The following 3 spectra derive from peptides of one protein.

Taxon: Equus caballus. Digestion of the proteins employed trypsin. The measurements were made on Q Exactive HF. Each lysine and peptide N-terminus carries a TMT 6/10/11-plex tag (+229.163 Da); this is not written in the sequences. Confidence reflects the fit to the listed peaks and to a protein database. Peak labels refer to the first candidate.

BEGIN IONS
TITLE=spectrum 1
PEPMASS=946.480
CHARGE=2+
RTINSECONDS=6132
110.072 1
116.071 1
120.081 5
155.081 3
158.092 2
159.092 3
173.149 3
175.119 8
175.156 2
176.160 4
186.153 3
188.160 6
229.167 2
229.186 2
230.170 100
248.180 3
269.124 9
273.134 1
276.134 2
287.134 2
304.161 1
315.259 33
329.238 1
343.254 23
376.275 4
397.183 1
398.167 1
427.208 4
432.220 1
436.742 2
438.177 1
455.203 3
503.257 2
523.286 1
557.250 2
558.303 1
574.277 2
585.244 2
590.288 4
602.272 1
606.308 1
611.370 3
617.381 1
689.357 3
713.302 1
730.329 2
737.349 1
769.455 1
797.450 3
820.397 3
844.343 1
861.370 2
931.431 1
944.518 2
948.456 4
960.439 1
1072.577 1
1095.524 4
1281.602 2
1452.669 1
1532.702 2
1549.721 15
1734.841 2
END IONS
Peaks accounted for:
ion	m/z
y(1)	175.12
y(2)	304.16
y(3)	432.22
y(4)	503.26
y(5)	590.29
y(6)	689.36
y(7)	820.40
y(8)	948.46
y(9)	1095.52
y(10)	1281.60
y(12)	1452.67
y(13)	1549.72
b(1)	343.25
b(4)	611.37
b(5)	797.45
b(6)	944.52
b(7)	1072.58
y(1)-NH3	158.09
y(2)-NH3	287.13
y(8)-NH3	931.43
y(13)-NH3	1532.70
a(1)	315.26
a(5)	769.46
int(PG)	155.08
int(PGN)	269.12
int(FQ)	276.13
int(PGNW)	455.20
int(PGNWF)	602.27
int(PGNWFQ)	730.33
immonium F	120.08
immonium W	159.09
tag ion	230.17
Peptide call: IPGNWFQMVSAQER
Probability: 99%

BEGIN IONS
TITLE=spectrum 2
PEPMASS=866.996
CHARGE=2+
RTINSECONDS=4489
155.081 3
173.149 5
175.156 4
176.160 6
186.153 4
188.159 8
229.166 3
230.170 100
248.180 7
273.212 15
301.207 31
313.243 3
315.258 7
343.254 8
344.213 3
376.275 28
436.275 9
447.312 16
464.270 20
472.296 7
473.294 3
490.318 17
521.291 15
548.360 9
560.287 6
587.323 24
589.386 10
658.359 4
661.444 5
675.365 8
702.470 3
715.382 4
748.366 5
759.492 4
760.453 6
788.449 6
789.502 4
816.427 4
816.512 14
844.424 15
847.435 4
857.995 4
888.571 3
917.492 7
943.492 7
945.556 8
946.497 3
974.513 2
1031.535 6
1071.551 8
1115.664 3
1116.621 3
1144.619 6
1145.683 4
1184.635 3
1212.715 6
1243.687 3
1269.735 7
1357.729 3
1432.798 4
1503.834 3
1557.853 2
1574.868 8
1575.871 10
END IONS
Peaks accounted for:
ion	m/z
y(1)	376.28
y(2)	490.32
y(3)	589.39
y(4)	702.47
y(5)	759.49
y(6)	816.51
y(7)	945.56
y(9)	1115.66
y(10)	1212.72
y(11)	1269.74
y(12)	1432.80
b(1)	301.21
b(2)	464.27
b(3)	521.29
b(5)	675.37
b(6)	788.45
b(7)	917.49
b(8)	974.51
b(9)	1031.54
b(10)	1144.62
b(11)	1243.69
b(12)	1357.73
y(2)-NH3	473.29
a(1)	273.21
a(2)	436.28
a(6)	760.45
a(10)	1116.62
parent-H2O^2	858.00
int(GP)	155.08
tag ion	230.17
Peptide call: AYGPGLEGGLVNK
Probability: 99%

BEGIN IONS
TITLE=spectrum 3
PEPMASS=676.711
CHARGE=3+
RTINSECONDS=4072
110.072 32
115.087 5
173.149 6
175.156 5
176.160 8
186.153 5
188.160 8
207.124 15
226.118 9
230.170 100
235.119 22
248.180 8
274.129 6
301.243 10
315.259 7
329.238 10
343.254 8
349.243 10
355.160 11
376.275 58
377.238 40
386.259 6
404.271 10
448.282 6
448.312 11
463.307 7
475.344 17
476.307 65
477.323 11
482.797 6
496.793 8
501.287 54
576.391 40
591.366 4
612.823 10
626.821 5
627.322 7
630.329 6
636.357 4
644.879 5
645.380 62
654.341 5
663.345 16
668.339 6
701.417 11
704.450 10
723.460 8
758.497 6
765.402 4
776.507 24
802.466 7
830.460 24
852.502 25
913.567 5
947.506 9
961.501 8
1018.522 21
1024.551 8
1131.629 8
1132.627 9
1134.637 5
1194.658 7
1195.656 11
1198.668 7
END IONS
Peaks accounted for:
ion	m/z
y(1)	376.28
y(2)	475.34
y(3)	576.39
y(5)	776.51
y(6)	913.57
b(1)	377.24
b(2)	476.31
b(4)	701.42
b(5)	830.46
b(6)	961.50
b(7)	1018.52
b(9)^2	626.82
y(5)-H2O	758.50
y(6)-H2O^2	448.28
b(10)-H2O^2	668.34
a(1)	349.24
a(2)	448.31
a(5)	802.47
int(PH-CO)	207.12
int(PQ)	226.12
int(PH)	235.12
int(PQE)	355.16
immonium H	110.07
tag ion	230.17
b(9)^2 isotope	627.32
Peptide call: FVPQEMGPHTVTVK
Probability: 99%

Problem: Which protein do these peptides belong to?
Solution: Filamin C (FLNC, A0A3Q2HZB0).